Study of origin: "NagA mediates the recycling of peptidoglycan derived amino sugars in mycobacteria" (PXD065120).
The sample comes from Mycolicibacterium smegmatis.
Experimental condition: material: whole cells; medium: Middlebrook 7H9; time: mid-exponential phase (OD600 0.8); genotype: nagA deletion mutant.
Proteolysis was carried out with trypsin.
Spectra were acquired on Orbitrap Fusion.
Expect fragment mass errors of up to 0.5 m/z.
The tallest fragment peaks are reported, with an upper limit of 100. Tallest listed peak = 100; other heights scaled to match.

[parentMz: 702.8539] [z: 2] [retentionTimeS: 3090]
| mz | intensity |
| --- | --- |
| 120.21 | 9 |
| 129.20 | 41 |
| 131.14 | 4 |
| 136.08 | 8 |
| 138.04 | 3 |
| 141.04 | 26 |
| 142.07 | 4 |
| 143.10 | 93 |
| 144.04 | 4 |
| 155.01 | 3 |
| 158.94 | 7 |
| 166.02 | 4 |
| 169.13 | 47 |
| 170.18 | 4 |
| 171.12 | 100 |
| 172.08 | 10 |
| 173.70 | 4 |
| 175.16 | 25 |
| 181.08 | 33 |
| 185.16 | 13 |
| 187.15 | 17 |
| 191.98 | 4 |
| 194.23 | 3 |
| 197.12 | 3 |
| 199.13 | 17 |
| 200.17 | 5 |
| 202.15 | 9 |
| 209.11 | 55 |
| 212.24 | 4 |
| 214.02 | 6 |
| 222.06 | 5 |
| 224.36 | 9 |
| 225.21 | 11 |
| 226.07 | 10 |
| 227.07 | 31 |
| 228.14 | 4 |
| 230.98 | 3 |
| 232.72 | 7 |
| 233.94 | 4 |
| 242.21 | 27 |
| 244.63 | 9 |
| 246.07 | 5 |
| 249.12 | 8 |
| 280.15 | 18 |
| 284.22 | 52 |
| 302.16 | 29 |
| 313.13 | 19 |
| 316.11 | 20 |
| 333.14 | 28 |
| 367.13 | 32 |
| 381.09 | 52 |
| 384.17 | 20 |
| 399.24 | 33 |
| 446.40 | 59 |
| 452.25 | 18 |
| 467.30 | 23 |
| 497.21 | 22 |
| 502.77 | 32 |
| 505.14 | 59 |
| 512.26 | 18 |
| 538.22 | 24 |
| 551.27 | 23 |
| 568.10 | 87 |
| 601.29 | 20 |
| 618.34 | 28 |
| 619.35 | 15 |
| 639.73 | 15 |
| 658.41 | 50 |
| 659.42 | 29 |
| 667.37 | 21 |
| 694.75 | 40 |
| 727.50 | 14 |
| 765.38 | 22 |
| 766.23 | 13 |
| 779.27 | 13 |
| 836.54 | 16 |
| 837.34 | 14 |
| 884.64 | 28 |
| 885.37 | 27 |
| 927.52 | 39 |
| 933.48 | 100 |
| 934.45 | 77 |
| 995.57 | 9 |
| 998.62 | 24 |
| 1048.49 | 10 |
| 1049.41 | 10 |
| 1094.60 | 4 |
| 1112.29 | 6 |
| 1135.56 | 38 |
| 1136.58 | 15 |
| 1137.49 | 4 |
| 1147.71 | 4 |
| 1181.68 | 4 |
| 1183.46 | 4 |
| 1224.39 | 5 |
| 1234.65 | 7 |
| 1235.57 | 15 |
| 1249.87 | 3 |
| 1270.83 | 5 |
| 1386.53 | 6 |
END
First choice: AVVSDPAFIGDGEK
Reliability: very strong
Calculated monoisotopic mass: 1403.6933 Da | Precursor mass error: -0.0 ppm | Explained intensity: 34% | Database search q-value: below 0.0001 | Source protein: Biotin-dependent acyl-coenzyme A carboxylase alpha3 subunit (accA3, I7G6G9) | Observed mass: 1403.693 Da
Ions assigned:
- 120.21: immonium F
- 129.20: y1-H2O
- 143.10: a2
- 171.12: b2
- 242.21: a3
- 316.11: y3-NH3
- 333.14: y3
- 467.30: y9(2+)
- 505.14: y5
- 551.27: b6-H2O
- 601.29: y6-NH3
- 618.34: y6
- 667.37: y13(2+)
- 765.38: y7
- 766.23: y7 M+1
- 836.54: y8
- 933.48: y9
- 1048.49: y10
- 1135.56: y11
- 1136.58: y11 M+1
- 1234.65: y12